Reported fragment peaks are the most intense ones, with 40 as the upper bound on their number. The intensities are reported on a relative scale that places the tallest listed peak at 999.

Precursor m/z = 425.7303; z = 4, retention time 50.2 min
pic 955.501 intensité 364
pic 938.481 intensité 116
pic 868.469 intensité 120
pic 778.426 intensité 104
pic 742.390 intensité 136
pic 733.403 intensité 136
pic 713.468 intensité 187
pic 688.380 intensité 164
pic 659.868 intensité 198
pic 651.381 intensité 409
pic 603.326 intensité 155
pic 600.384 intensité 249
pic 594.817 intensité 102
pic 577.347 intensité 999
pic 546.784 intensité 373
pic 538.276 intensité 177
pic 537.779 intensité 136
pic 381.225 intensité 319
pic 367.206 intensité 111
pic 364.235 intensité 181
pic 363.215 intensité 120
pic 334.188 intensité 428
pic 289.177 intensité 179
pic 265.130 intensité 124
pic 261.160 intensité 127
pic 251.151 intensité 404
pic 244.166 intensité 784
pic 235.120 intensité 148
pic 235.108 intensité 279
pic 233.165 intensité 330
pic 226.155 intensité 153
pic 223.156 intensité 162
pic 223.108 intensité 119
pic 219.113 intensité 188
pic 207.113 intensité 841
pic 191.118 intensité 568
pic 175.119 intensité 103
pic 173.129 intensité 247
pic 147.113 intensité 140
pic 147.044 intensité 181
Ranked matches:
- YAFLLHSYQPVHPK (99%)
Elemental formula: C83H118N20O19 | Precursor error: +2.3 ppm | Share of listed intensity explained: 82% | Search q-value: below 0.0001
Peak labels: y1 at 147.113 | y2 at 244.166 | y3 at 381.225 | y3^2 at 191.118 | y5 at 577.347 | y5^2 at 289.177 | y7 at 868.469 | y8 at 955.501 | y9^2 at 546.784 | y10^2 at 603.326 | y11^2 at 659.868 | y12^2 at 733.403 | y12^4 at 367.206 | b2 at 235.108 | y2-H2O at 226.155 | y3-H2O at 363.215 | y6-NH3 at 688.380 | y8-NH3 at 938.481 | y9-H2O^2 at 537.779 | y9-NH3^2 at 538.276 | y10-NH3^2 at 594.817 | a2 at 207.113 | internal-AF at 219.113 | internal-LH-CO at 223.156 | internal-FL-CO at 233.165 | internal-HP at 235.120 | internal-LH at 251.151 | internal-FL at 261.160 | internal-PVH at 334.188 | internal-LLH at 364.235

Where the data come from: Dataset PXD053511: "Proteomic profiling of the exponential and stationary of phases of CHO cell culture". Organism(s): Cricetulus griseus. Sample conditions: strain: CHO-K1GS (non-antibody producing); material: cell pellet; medium: CD FortiCHO with 4 mM L-glutamine; treatment: cycloheximide before harvest; dose: 100 µg/ml for 5 min; time: 96 h (exponential phase). Protease used: trypsin. Instrument: Orbitrap Eclipse; fragmentation: HCD.